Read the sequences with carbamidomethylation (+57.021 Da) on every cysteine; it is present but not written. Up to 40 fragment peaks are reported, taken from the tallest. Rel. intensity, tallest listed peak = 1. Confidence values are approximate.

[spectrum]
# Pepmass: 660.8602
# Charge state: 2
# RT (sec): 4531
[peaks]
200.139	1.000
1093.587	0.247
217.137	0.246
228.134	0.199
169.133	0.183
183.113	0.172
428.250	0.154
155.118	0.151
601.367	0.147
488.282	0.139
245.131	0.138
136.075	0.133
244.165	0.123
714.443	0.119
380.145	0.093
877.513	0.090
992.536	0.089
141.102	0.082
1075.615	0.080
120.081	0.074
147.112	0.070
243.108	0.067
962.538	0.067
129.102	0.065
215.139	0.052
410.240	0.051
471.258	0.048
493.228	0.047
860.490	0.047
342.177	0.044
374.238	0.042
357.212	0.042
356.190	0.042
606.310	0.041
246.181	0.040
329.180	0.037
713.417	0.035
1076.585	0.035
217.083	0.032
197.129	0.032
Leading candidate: NITDYLLNQVK (prob. 0.99)
Modified residues: none; Monoisotopic mass: 1319.7085 Da; Precursor error: -2.0 ppm; Share of listed intensity explained: 64%; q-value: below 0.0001; Protein's organism: Dreissena polymorpha; Observed mass: 1319.706 Da; Order taken from the database: N1-I2
Fragment ions: {"147.112": "y1", "246.181": "y2", "374.238": "y3", "488.282": "y4", "601.367": "y5", "714.443": "y6", "877.513": "y7", "992.536": "y8", "1093.587": "y9", "228.134": "b2", "329.180": "b3", "129.102": "y1-H2O", "357.212": "y3-NH3", "471.258": "y4-NH3", "860.490": "y7-NH3", "200.139": "a2", "197.129": "int(IT-H2O)", "215.139": "int(IT)", "217.083": "int(TD)", "243.108": "int(NQ)", "342.177": "int(NQV)", "356.190": "int(LNQ)", "380.145": "int(TDY)", "493.228": "int(ITDY)", "136.075": "immonium Y"}

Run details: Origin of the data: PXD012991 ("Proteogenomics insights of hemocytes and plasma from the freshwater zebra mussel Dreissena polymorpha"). Taxonomy: Dreissena polymorpha. Proteins were digested with trypsin. The mass spectrometer used for acquisition was Q Exactive.